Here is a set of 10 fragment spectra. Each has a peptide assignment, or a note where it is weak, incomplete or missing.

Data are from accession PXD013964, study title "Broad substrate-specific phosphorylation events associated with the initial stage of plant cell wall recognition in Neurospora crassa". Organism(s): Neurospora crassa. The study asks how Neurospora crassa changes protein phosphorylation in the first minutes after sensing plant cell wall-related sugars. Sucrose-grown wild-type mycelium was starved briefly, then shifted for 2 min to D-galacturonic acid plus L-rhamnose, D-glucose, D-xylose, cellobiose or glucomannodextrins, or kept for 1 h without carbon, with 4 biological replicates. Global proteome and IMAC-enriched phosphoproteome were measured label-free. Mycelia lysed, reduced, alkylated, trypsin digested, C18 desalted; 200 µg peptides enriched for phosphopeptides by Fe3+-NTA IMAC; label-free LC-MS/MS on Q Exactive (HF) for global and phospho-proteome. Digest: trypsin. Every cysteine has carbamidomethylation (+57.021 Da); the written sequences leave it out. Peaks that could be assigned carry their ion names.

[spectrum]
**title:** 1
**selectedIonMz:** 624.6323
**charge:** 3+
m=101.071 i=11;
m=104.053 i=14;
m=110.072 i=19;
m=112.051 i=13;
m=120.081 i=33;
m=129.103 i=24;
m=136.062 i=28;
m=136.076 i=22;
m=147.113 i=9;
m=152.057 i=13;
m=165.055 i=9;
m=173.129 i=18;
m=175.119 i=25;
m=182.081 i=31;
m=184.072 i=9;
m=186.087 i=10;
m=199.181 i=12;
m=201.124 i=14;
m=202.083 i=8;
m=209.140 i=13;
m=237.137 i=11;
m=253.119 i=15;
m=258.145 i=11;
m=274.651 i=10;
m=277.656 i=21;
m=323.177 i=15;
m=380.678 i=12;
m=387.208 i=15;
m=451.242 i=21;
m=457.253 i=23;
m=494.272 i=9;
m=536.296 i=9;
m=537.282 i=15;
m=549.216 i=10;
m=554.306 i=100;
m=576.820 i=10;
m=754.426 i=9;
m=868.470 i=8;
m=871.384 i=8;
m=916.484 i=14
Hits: unidentified

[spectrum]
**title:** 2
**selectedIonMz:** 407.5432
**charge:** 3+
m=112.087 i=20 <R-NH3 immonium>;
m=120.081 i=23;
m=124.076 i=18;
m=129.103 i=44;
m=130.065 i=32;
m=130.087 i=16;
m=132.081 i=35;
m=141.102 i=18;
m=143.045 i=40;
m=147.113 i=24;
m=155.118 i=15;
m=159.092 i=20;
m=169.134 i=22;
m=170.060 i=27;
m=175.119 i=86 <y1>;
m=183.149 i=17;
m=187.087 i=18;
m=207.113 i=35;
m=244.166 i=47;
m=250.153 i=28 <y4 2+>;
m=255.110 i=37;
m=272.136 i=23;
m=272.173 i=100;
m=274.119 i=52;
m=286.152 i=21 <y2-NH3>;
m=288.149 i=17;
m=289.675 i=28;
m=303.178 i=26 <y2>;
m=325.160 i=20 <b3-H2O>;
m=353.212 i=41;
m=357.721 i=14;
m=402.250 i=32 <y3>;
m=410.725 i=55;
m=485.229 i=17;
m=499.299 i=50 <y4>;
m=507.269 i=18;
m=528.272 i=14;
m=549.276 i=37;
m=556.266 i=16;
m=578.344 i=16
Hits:
1. EGRLS[Phospho]VPVQR: 0.75

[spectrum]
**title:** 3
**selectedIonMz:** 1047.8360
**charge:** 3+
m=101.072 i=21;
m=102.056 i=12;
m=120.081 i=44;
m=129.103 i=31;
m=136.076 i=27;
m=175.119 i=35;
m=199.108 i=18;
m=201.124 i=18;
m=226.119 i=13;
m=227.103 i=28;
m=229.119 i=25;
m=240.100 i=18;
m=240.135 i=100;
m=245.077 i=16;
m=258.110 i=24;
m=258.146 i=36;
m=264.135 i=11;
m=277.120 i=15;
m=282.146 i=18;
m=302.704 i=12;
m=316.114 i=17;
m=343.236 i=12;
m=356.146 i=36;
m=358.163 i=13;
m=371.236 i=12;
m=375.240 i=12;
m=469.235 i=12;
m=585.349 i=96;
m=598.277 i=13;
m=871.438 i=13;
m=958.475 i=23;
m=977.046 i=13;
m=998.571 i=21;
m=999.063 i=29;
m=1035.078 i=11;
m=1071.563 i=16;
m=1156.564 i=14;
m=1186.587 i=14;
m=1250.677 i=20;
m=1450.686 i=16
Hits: no reliable match

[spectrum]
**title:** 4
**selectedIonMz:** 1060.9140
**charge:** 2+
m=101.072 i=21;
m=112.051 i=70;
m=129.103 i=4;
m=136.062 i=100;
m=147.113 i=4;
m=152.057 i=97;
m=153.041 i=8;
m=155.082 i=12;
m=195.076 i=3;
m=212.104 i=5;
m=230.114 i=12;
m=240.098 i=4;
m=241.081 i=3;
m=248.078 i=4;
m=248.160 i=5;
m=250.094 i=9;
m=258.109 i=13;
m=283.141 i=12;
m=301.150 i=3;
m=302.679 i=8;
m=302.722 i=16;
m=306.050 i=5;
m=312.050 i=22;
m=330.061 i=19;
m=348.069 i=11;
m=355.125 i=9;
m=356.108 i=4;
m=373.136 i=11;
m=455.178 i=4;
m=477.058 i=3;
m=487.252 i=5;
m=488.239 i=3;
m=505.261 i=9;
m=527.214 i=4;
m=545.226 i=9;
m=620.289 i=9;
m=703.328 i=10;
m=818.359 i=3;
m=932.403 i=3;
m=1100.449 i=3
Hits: unidentified

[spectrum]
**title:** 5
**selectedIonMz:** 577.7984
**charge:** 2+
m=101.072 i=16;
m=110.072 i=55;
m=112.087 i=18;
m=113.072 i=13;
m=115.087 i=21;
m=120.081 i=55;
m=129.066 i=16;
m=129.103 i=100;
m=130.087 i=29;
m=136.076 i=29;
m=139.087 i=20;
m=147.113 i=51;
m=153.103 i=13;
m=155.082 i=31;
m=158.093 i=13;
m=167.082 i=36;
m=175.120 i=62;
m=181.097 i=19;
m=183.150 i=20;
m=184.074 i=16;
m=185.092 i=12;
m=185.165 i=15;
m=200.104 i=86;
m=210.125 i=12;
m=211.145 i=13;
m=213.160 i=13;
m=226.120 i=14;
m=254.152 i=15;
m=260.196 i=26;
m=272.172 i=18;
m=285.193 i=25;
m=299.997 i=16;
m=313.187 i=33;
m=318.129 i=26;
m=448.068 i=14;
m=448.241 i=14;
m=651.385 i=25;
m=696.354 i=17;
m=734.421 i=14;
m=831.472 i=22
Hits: not identified

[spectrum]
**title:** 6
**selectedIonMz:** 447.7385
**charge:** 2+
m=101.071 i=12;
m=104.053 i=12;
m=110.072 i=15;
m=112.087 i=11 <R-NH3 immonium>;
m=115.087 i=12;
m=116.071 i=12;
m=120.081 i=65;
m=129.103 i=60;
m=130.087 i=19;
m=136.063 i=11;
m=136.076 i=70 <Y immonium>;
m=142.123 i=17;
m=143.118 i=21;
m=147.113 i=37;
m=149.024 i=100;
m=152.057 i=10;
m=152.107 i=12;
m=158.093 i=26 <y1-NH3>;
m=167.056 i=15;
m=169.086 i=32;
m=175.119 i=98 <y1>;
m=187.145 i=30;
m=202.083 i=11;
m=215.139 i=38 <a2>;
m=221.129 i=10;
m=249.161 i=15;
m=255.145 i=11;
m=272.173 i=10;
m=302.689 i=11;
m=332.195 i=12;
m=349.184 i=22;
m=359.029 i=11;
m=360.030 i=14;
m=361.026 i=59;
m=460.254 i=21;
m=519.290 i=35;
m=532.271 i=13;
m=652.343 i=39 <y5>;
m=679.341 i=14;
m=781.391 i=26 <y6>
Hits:
1. IESNYLR: 0.65

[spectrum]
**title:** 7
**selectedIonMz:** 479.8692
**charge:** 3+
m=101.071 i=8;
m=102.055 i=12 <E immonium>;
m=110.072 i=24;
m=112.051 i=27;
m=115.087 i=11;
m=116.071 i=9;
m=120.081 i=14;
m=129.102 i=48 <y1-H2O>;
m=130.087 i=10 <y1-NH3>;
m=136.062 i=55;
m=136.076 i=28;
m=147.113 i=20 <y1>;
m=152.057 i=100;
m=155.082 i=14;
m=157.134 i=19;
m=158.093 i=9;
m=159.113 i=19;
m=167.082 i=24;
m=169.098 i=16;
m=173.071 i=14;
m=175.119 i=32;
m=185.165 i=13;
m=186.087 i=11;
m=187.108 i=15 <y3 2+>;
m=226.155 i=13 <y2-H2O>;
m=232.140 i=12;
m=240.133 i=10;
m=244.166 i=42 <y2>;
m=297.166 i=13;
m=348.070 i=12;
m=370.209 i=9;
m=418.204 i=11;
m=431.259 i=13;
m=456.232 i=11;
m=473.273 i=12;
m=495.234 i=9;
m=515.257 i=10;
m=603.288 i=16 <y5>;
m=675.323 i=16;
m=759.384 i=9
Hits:
1. KS[Phospho]KT[Phospho]ETTEEPK: 0.15
2. KS[Phospho]KTET[Phospho]TEEPK: 0.15
3. KSKT[Phospho]ET[Phospho]TEEPK: 0.10
4. KSKTET[Phospho]T[Phospho]EEPK: 0.05
The site of the modification is ambiguous.

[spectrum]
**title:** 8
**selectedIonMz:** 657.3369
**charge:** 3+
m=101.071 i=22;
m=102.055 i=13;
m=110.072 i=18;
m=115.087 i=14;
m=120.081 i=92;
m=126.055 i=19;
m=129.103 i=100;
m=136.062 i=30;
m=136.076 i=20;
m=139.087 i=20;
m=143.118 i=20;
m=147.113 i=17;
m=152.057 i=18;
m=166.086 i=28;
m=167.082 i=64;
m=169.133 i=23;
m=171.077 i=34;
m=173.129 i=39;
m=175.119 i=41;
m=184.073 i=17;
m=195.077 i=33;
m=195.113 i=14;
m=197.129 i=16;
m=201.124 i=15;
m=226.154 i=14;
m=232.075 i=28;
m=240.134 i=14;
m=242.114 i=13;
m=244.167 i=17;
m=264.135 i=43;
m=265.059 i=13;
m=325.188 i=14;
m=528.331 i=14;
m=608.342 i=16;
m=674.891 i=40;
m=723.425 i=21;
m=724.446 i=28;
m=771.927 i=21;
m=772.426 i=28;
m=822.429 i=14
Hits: no confident match

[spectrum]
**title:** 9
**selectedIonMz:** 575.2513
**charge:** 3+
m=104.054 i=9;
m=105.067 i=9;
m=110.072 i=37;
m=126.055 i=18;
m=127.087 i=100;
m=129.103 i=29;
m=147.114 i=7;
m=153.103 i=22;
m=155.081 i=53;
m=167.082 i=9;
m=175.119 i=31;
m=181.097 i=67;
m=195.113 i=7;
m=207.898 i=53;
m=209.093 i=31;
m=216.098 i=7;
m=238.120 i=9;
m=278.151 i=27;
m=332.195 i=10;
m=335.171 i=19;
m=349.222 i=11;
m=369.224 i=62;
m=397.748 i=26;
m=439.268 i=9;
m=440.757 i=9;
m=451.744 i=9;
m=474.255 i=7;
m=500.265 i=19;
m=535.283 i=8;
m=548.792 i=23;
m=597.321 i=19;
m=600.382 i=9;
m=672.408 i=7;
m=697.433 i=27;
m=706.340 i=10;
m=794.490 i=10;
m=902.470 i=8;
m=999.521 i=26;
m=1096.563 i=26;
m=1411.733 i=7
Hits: unknown

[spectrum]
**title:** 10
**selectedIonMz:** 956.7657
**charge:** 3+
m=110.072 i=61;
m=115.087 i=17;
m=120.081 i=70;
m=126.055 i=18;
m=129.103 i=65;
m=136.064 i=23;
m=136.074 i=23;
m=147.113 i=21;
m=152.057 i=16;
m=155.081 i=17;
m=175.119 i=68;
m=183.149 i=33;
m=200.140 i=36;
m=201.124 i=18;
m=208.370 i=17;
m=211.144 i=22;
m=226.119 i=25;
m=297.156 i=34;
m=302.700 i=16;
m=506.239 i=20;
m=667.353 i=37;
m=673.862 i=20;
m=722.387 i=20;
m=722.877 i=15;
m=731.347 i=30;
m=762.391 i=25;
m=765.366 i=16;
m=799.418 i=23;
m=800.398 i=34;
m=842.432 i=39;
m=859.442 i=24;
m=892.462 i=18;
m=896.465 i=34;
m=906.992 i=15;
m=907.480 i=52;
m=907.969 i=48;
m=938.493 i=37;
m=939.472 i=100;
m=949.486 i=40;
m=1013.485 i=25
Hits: unassigned